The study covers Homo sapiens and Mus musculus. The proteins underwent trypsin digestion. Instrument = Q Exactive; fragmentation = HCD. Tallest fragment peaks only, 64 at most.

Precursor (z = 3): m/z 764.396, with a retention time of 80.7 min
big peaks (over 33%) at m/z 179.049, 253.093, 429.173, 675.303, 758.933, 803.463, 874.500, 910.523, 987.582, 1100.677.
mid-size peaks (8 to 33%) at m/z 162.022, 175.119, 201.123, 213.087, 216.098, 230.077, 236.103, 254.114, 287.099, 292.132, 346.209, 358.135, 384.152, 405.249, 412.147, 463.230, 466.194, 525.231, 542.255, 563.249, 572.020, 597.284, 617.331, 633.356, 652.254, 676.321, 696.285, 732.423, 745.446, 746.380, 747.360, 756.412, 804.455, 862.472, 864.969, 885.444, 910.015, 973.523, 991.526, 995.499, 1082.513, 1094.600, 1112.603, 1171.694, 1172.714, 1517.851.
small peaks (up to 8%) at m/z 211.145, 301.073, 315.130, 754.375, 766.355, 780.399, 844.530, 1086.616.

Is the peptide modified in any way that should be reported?
Yes, record carbamidomethylation on C21.

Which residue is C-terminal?
Cysteine [C].

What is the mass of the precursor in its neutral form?
Neutral mass = 3 × (m/z − 1.00728) = 2290.166 Da.

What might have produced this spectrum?
HDPLPDPLKVPPPLPDPSSIC[Carbamidomethyl] (confident)

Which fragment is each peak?
179.049,y1
253.093,b2
758.933,b14(2+)
675.303,b6
617.331,internal-PPPLPD
1112.603,b10
463.230,b4
864.969,b16(2+)
405.249,internal-PPPL
633.356,internal-PLPDPL
292.132,y2
1094.600,b10-18
991.526,b19-18(2+)
885.444,b8
466.194,y4
1082.513,y10
563.249,y5
597.284,internal-PDPSSI